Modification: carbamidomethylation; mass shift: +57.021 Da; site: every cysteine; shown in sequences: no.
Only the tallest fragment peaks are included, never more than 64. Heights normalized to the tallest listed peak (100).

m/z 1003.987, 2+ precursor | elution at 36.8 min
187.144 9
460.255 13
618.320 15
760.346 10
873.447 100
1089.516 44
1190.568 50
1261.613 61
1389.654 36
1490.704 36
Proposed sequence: TLGSSATQATSEPSASAPTSR
Match confidence: high
Explained intensity: 97%; Bonds covered: 8 of 20; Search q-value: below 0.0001; Precursor neutral mass: 2005.959 Da
What each peak is: a_2+ at 187.144; y_4+ at 460.255; b_7+ at 618.320; y_9+ at 873.447; y_11+ at 1089.516; y_12+ at 1190.568; y_13+ at 1261.613; b_15+ at 1389.654; y_15+ at 1490.704

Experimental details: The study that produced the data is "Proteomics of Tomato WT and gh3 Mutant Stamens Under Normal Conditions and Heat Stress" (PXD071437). Species of origin: Solanum lycopersicum. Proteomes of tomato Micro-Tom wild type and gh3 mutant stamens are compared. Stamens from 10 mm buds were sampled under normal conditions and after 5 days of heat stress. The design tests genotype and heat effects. Stamens ground, lysed in SDT buffer, FASP tryptic digestion, nano-UPLC coupled to Q Exactive Plus orbitrap mass spectrometer. Sample conditions: strain: Micro-Tom; material: stamens from 10 mm floral buds. Digestion of the proteins employed trypsin.